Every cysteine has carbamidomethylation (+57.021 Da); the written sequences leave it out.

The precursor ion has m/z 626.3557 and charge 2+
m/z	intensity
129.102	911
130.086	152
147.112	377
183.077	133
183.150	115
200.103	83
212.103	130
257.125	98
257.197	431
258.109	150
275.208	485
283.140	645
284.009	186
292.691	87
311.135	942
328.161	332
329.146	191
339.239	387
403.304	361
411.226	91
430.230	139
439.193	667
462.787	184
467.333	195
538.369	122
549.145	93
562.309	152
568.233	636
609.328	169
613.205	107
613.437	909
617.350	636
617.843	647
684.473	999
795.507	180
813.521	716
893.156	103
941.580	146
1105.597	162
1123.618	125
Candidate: (pyro)-QAGAQEAPIKKK
Est. probability: 0.99
Elemental formula: C55H94N16O17
Monoisotopic mass: 1250.6983 Da
Mass error: -1.1 ppm
Bonds covered: 8 of 11
Source protein: Musculoskeletal embryonic nuclear protein 1 (MUSTN1, Q8IVN3)
Location: 3-14
Observed mass: 1250.697 Da
Order not shown by the fragments: Q1-A2, G3-A4, P8-I9
Explained peaks: y6+ (684.473) | b4+ (311.135) | y1-H2O+ (129.102) | y5+ (613.437) | y7+ (813.521) | b5+ (439.193) | precursor-NH3++ (617.843) | a4+ (283.140) | precursor-H2O++ (617.350) | b6+ (568.233) | y2+ (275.208) | y2-H2O+ (257.197) | internal PIK (339.239) | y1+ (147.112) | y3+ (403.304) | internal AGAQ (328.161) | internal PIKK (467.333) | internal AQE (329.146) | y8-NH3++ (462.787) | y7-H2O+ (795.507) | b11+ (1105.597) | y1-NH3+ (130.086) | internal QE (258.109) | y8+ (941.580) | b2+ (183.077) | a3+ (212.103) | internal GAQ (257.125) | internal EAPI (411.226) | internal AQ (200.103)

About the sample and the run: Species sampled: Homo sapiens. The method of fragmentation was HCD.